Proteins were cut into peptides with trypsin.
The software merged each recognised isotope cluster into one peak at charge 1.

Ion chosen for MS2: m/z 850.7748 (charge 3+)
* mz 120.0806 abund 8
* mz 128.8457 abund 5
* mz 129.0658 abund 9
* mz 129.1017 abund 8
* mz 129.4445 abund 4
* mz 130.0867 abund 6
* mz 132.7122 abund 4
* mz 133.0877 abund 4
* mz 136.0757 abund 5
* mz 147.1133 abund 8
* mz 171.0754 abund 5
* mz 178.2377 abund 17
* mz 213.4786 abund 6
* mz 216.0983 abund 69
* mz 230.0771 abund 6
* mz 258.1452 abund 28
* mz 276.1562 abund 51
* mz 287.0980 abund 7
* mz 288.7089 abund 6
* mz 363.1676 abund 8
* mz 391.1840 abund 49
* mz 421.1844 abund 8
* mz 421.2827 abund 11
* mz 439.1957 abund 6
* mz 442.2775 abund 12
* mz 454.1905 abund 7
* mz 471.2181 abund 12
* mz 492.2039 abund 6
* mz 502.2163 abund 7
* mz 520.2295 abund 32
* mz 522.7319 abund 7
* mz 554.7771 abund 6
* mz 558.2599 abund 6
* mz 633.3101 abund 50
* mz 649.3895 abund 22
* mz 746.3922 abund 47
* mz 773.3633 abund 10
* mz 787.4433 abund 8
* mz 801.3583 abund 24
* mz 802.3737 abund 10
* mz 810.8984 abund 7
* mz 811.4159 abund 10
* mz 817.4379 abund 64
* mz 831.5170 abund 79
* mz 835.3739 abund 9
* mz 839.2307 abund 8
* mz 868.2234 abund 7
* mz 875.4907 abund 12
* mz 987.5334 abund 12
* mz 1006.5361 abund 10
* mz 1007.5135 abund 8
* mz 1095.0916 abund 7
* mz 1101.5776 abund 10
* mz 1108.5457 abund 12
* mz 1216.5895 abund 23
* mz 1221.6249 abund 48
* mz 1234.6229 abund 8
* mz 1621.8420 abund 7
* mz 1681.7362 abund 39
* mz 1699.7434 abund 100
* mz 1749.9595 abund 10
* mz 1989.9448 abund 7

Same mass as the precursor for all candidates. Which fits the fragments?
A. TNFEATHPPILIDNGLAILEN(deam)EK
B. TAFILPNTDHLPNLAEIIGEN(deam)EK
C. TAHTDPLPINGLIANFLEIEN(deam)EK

Chosen: A (TNFEATHPPILIDNGLAILEN(deam)EK). Count of matched b and y ions: 20 for A, 5 for B and 5 for C.

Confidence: 0.99
Peak assignments:
  147.1133 y1
  276.1562 y2
  391.1840 y3
  520.2295 y4
  633.3101 y5
  746.3922 y6
  817.4379 y7
  987.5334 y9
  1101.5776 y10
  1216.5895 y11
  1749.9595 y16
  875.4907 y16^2
  216.0983 b2
  363.1676 b3
  492.2039 b4
  801.3583 b7
  1108.5457 b10
  554.7771 b10^2
  1221.6249 b11
  810.8984 b15^2
  129.1017 y1-H2O
  130.0867 y1-NH3
  258.1452 y2-H2O
  502.2163 y4-H2O
  773.3633 a7
  230.0771 int DN
  287.0980 int DNG
  421.2827 int PPIL
  439.1957 int EATH
  649.3895 int PPILID
  120.0806 immonium F